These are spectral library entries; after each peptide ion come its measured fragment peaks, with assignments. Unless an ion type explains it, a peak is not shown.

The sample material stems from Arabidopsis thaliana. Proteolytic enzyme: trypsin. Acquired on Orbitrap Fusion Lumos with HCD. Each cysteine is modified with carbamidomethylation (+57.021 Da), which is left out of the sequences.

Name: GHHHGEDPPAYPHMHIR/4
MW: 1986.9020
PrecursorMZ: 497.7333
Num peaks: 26
169.097 15 int. PA
175.119 26 y1
195.087 27 b2
275.125 12 int. HH
314.138 19 b3-H2O
328.139 12 b6++
347.184 16 y5++
376.647 14 b7-H2O++
385.653 76 b7++
395.712 33 y6++
406.879 22 y10+++
425.263 15 y3
434.179 18 b8++
439.157 11 int. HGED
477.243 15 y7++
512.765 11 y8++
518.225 20 b10++
556.303 31 y4
561.289 60 y9++
599.757 9 b11++
609.816 100 y10++
693.362 19 y5
770.300 25 b7
790.417 64 y6
953.479 11 y7
1121.571 13 y9
Certainty: secure

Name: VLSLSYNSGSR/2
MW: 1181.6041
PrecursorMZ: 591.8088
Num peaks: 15
136.076 12 imm(Y)
175.119 12 y1
185.165 56 a2
213.160 31 b2
282.182 14 b3-H2O
300.192 12 b3
406.203 6 y4
476.726 5 y9-H2O++
520.249 11 y5
582.804 5 precursor-H2O++
683.313 17 y6
770.343 59 y7
883.429 22 y8
970.459 100 y9
1083.536 9 y10
Certainty: secure